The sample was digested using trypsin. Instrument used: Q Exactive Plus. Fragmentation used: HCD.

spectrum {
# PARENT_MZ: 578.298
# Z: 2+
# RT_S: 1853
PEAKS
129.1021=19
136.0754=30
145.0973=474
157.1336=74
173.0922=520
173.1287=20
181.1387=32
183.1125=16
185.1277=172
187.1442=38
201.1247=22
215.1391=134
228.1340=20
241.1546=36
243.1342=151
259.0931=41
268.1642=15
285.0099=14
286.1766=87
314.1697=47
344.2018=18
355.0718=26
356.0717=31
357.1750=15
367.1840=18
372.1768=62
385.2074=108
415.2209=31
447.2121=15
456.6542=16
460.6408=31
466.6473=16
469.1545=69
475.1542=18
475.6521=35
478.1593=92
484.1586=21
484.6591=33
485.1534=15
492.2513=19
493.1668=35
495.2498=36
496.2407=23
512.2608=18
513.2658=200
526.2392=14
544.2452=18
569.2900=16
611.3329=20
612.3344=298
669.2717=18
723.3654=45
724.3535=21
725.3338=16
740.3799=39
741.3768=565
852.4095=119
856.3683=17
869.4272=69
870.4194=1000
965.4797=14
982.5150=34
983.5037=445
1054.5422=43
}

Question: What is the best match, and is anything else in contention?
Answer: TAIEEVQAER[Label:13C(6)15N(4)]
Reliability: very high, 99%

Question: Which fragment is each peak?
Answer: 145.0973 = a2, 173.0922 = b2, 185.1277 = y1, 215.1391 = internal IE-CO, 228.1340 = internal VQ, 243.1342 = internal IE, 259.0931 = internal EE, 268.1642 = b3-H2O, 286.1766 = b3, 314.1697 = y2, 357.1750 = internal EVQ, 372.1768 = internal IEE, 385.2074 = y3, 415.2209 = b4, 492.2513 = y8²⁺, 495.2498 = y4-H2O, 496.2407 = y4-NH3, 513.2658 = y4, 569.2900 = prec-H2O²⁺, 612.3344 = y5, 723.3654 = y6-H2O, 724.3535 = y6-NH3, 741.3768 = y6, 852.4095 = y7-H2O, 870.4194 = y7, 983.5037 = y8, 1054.5422 = y9

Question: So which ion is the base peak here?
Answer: The peak at m/z 870.4194 is assigned to y7, which represents the last 7 residues (EEVQAER), charge 1+.

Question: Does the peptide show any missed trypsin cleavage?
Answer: The peptide contains none.